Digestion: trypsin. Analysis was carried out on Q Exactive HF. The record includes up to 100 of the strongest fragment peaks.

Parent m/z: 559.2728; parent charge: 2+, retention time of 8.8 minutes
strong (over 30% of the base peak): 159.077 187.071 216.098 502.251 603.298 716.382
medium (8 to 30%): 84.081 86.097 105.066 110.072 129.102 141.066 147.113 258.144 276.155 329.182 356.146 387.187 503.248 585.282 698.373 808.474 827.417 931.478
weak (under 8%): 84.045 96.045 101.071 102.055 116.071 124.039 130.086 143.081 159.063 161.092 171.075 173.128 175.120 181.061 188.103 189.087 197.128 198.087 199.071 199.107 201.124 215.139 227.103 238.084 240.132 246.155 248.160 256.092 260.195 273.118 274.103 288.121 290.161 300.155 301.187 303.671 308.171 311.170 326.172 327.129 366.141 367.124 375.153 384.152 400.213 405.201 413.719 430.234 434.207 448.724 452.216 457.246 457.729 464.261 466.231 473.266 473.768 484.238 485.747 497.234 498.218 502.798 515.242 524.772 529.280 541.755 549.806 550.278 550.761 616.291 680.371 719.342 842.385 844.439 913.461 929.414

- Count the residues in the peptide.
  It has 10 residues.

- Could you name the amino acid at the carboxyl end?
  That is lysine (K).

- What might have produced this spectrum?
  GESQLTPEEK
Probability: 99%

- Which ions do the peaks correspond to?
  84.045 immonium E-H2O, 84.081 immonium K-NH3, 86.097 immonium L/I, 101.071 immonium Q, 102.055 immonium E, 129.102 y1-H2O, 130.086 y1-NH3, 147.113 y1, 159.077 a2, 187.071 b2, 188.103 int. SQ-CO, 197.128 int. LT-H2O, 198.087 int. SQ-H2O, 199.107 int. TP, 215.139 int. LT, 216.098 int. SQ, 227.103 int. PE, 256.092 b3-H2O, 258.144 y2-H2O, 274.103 b3, 276.155 y2, 311.170 int. SQL-H2O, 329.182 int. SQL, 356.146 int. PEE, 384.152 b4-H2O, 387.187 y3-H2O, 405.201 y3, 413.719 y7-H2O++, 457.729 y8-NH3++, 484.238 y4-H2O, 497.234 b5-H2O, 498.218 b5-NH3, 502.251 y4, 515.242 b5, 550.761 precursor-NH3++, 585.282 y5-H2O, 603.298 y5, 616.291 b6, 698.373 y6-H2O, 716.382 y6, 827.417 y7-NH3, 842.385 b8, 844.439 y7, 913.461 y8-H2O, 931.478 y8

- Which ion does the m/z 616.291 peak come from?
  m/z 616.291: b6, the first 6 residues (GESQLT), charge 1+.

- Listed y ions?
  y1, y2, y3, y4, y5, y6, y7 and y8.